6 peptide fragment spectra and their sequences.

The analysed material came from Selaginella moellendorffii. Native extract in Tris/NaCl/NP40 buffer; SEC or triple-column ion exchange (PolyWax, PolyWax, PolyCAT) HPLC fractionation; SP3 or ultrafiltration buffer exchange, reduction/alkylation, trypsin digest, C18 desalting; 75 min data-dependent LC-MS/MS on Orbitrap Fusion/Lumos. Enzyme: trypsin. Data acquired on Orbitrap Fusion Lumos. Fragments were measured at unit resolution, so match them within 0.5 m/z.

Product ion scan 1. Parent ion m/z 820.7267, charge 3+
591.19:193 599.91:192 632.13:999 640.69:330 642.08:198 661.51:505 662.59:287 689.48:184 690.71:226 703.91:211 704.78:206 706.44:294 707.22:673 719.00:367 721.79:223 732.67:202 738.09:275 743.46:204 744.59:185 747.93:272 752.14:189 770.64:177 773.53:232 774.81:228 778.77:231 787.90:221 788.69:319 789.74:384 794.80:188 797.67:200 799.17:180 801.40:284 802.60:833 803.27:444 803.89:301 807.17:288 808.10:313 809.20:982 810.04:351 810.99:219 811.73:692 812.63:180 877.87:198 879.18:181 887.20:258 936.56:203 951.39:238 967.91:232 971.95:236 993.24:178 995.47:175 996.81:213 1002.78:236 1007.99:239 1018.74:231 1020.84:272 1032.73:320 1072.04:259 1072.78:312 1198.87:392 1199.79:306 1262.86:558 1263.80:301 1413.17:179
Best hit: NVGDHIIFASGSPFDDVELENGK 90%
Elemental formula: C108H162N28O38; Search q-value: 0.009; Observed mass: 2459.158 Da
Peak assignments:
591.19,b12-H2O++
599.91,b12++
632.13,y11++
689.48,y6
703.91,y13++
732.67,b7-NH3
770.64,y7-H2O or b15-H2O++
788.69,y7
951.39,b18++
1018.74,y9
1198.87,b12
1199.79,b12 13C
1262.86,y11
1263.80,y11 13C

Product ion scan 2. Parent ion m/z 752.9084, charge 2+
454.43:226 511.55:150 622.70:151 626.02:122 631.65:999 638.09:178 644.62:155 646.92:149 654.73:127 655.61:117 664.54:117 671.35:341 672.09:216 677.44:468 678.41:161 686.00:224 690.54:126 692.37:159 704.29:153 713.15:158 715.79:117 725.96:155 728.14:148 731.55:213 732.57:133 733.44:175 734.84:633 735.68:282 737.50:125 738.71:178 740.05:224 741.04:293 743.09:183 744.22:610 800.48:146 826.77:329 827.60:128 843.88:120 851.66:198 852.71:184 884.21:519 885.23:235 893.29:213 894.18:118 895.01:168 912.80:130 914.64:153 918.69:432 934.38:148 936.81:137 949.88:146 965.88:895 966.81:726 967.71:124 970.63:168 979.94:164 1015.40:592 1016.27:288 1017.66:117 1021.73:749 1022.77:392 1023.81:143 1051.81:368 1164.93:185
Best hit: LVQFVDSFDPPLK 90%
Elemental formula: C72H109N15O20; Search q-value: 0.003; Observed mass: 1503.802 Da
Peak assignments:
454.43,y4
744.22,precursor-H2O++
918.69,y8
936.81,b8
1017.66,y9
1051.81,b9
1164.93,y10

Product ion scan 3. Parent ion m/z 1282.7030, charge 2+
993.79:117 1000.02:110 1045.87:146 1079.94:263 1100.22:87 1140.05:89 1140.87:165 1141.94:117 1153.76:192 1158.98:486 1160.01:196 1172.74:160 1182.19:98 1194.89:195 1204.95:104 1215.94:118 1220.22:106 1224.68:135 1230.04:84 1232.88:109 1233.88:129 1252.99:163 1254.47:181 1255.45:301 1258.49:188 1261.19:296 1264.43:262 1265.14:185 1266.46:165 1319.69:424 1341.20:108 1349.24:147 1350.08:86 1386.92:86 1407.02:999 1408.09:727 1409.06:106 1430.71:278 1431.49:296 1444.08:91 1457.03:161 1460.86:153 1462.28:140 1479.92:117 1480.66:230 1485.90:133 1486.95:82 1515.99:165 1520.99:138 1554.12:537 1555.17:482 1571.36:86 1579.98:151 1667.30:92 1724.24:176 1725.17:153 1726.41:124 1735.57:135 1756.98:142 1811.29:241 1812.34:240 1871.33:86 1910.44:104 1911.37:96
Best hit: SGGLLGGIVSGLFPDDPLELNPVLGK 90%
Elemental formula: C117H190N28O36; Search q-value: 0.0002; Observed mass: 2563.391 Da
Peak assignments:
993.79,b12-H2O
1079.94,y10
1140.87,b13-H2O
1141.94,b13-H2O 13C
1158.98,b13
1160.01,b13 13C
1194.89,y11
1407.02,y13
1408.09,y13 13C
1554.12,y14
1555.17,y14 13C
1667.30,y15
1724.24,y16
1725.17,y16 13C
1811.29,y17
1812.34,y17 13C
1910.44,y18
1911.37,y18 13C

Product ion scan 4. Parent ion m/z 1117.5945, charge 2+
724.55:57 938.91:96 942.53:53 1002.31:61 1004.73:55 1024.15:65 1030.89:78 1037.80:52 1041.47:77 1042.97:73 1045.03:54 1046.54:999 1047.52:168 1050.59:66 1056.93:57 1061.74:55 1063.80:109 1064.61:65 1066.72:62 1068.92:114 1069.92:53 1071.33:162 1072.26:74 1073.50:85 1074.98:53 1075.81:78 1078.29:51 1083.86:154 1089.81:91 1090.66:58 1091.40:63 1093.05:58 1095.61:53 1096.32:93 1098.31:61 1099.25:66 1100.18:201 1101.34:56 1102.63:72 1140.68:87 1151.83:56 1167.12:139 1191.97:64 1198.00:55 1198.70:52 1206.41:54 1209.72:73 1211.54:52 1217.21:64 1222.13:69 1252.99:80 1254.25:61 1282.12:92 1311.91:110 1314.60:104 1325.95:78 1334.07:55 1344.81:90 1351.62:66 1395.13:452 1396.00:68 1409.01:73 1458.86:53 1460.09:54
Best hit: IINISSVVGVTGNAGQANYSAAK 90%
Elemental formula: C96H160N28O33; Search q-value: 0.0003; Observed mass: 2233.174 Da
Peak assignments:
724.55,y7
938.91,y20-H2O++
1066.72,b11-NH3
1083.86,b11
1140.68,b12
1151.83,y12
1252.99,y13
1325.95,b14

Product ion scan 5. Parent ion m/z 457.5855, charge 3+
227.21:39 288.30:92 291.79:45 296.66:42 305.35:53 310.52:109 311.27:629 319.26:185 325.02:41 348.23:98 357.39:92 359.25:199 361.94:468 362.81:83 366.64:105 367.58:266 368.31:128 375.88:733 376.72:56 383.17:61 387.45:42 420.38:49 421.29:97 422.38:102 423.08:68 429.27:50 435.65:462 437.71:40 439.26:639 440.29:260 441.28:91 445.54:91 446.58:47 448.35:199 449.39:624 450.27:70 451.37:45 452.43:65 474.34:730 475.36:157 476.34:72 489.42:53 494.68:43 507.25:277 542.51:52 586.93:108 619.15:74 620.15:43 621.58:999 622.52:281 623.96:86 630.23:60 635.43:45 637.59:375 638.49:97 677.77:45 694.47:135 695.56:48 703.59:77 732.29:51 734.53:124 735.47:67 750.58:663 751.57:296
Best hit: SGHEILLFDALR 90%
Elemental formula: C62H99N17O18; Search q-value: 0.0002; Observed mass: 1369.735 Da
Peak assignments:
288.30,y2
310.52,b6-H2O++
311.27,y5++
319.26,b6++
359.25,y3
375.88,b7++
449.39,b8++
474.34,y4
475.36,y4 13C
542.51,b10++
621.58,y5
622.52,y5 13C
637.59,b6
638.49,b6 13C
734.53,y6
735.47,y6 13C
750.58,b7
751.57,b7 13C

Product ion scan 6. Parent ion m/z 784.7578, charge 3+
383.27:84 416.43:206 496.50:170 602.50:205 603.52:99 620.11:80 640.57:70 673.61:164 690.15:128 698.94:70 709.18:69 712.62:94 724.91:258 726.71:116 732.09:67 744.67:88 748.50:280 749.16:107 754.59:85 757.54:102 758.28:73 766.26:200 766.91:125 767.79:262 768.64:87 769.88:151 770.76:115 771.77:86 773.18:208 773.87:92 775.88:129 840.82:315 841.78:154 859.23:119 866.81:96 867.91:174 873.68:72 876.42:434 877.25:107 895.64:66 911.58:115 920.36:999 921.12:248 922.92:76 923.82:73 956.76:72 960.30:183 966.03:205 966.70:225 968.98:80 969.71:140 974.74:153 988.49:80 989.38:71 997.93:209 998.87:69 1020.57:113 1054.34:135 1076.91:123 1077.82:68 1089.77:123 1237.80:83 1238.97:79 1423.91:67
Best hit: TVISIPNGPSELAVTEAAWGLAR 90%
Elemental formula: C105H170N28O33; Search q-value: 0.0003; Observed mass: 2351.252 Da
Peak assignments:
416.43,y4
496.50,b5-H2O
602.50,y5
603.52,y5 13C
640.57,b13++
673.61,y6
690.15,b14++
744.67,y7
754.59,a8
840.82,b17++
873.68,y8
876.42,b18++
920.36,y18++
956.76,y9-H2O
960.30,b19-H2O++
966.70,b10
974.74,y9
997.93,b20++
1054.34,b21++
1076.91,y21++
1089.77,b22++